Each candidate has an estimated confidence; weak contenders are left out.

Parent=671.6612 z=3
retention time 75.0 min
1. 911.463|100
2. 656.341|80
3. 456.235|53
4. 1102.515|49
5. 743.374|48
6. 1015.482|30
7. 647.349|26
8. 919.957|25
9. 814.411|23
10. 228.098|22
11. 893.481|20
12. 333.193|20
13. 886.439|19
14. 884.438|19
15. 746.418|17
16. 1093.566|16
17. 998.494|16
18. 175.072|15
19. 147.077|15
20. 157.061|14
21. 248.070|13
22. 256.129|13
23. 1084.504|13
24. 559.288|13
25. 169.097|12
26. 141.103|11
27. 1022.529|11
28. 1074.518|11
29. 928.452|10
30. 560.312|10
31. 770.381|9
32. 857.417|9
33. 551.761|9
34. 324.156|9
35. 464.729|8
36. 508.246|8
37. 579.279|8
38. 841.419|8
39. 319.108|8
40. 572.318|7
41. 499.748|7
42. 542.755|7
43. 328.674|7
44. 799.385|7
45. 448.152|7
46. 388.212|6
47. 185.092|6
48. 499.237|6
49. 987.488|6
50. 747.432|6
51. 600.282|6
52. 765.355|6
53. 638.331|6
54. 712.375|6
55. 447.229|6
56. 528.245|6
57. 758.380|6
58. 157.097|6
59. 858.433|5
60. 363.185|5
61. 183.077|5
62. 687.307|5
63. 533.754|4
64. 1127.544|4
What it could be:
1) SSAGLREGQESPASPPEWK (99%)
Modifications: none
Intensity explained: 77%
Backbone bonds with an ion: 13 of 18
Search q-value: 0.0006
Protein match: Dimethylglycine dehydrogenase, mitochondrial (Dmgdh, Q9DBT9)
Location: 22-40
Residues the ladder does not order: G4-L5, E7-G8, P16-E17, W18-K19
Ion assignments: 141.103 (PA-CO internal), 147.077 (a2+), 157.061 (b2-H2O+), 157.097 (SP-CO internal), 169.097 (PA internal), 175.072 (b2+), 185.092 (SP internal), 228.098 (b3-H2O+), 256.129 (SPA internal), 324.156 (PPE internal), 328.674 (y5++), 333.193 (y2+), 363.185 (y6-H2O++), 447.229 (y8-H2O++), 456.235 (y8++), 499.237 (b10-H2O++), 499.748 (y9++), 508.246 (b10++), 542.755 (b11-H2O++), 551.761 (b11++), 559.288 (y4+), 572.318 (b6+), 579.279 (PASPPE internal), 600.282 (b12++), 638.331 (y5-H2O+), 656.341 (y5+), 743.374 (y6+), 758.380 (b8+), 799.385 (y14++), 814.411 (y7+), 884.438 (y16++), 886.439 (b9+), 911.463 (y8+), 919.957 (y17++), 987.488 (a10+), 998.494 (y9+), 1015.482 (b10+), 1074.518 (a11+), 1084.504 (b11-H2O+), 1102.515 (b11+), 1127.544 (y10+)

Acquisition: Organism(s): Mus musculus. The proteins had been digested by trypsin. These are HCD spectra acquired on Q Exactive.